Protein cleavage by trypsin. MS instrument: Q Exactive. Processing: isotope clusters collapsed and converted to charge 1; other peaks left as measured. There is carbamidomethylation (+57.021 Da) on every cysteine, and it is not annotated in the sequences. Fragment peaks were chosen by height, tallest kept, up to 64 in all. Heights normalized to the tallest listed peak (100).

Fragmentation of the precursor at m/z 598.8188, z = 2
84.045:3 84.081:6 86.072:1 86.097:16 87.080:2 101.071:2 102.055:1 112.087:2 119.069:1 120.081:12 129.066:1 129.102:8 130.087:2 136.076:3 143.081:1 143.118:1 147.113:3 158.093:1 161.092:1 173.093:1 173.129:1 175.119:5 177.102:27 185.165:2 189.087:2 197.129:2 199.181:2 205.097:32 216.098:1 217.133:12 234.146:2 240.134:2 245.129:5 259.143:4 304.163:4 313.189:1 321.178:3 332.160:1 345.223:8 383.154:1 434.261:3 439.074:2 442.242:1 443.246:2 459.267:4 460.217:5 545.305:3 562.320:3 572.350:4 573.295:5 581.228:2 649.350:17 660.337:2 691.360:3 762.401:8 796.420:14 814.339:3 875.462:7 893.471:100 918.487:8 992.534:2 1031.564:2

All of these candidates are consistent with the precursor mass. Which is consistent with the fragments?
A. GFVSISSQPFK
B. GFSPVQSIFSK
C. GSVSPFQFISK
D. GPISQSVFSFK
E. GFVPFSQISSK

E fits best. Matching b and y ions: 5 for A, 4 for B, 2 for C, 1 for D and 11 for E.

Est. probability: 0.99
Ions assigned: {"y1": 147.113, "y2": 234.146, "y3": 321.178, "y4": 434.261, "y5": 562.320, "y6": 649.350, "y7": 796.420, "y8": 893.471, "y9": 992.534, "b2": 205.097, "b3": 304.163, "y1-H2O": 129.102, "y1-NH3": 130.087, "y8-H2O": 875.462, "a2": 177.102, "internal-VP": 197.129, "internal-SQ": 216.098, "internal-PF-CO": 217.133, "internal-PF": 245.129, "internal-PFS": 332.160, "internal-PFSQ": 460.217, "internal-PFSQIS": 660.337, "imm(Q-NH3)": 84.045, "imm(K-NH3)": 84.081, "imm(L/I)": 86.097, "imm(Q)": 101.071, "imm(F)": 120.081}